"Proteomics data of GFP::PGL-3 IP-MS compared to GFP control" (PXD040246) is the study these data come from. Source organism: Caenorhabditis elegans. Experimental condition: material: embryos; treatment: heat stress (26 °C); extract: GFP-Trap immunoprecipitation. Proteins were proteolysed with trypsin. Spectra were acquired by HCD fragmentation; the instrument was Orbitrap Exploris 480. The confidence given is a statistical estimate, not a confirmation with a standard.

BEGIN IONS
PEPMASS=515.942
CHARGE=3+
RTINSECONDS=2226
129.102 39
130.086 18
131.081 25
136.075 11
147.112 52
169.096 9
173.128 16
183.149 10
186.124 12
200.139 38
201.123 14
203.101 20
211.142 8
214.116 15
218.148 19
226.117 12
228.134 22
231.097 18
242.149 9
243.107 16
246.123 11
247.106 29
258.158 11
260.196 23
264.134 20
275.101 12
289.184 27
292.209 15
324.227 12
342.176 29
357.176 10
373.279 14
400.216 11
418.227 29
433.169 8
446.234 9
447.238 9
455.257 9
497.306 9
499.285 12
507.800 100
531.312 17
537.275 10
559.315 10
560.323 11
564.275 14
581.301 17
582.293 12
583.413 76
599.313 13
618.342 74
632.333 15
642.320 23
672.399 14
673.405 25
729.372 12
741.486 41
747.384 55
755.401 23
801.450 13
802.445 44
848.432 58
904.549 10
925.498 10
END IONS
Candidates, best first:
- VNQIGSVTESIEAAK (prob. 99%)
Modified residues: none; Formula: C65H112N18O25; Calculated monoisotopic mass: 1544.8046 Da; Share of listed intensity explained: 41%; Cleavages seen: 12 of 14; Protein: Enolase (enol-1, Q27527); Protein positions: 345-359; Organism: Caenorhabditis elegans
Explained peaks:
- 129.102: y1-H2O
- 130.086: y1-NH3
- 147.112: y1
- 186.124: a2
- 200.139: y2-H2O
- 201.123: y2-NH3
- 214.116: b2
- 218.148: y2
- 289.184: y3
- 342.176: b3
- 400.216: y4-H2O
- 418.227: y4
- 455.257: b4
- 531.312: y5
- 537.275: y11-H2O++
- 581.301: b6-H2O
- 599.313: b6
- 618.342: y6
- 729.372: y7-H2O
- 747.384: y7
- 848.432: y8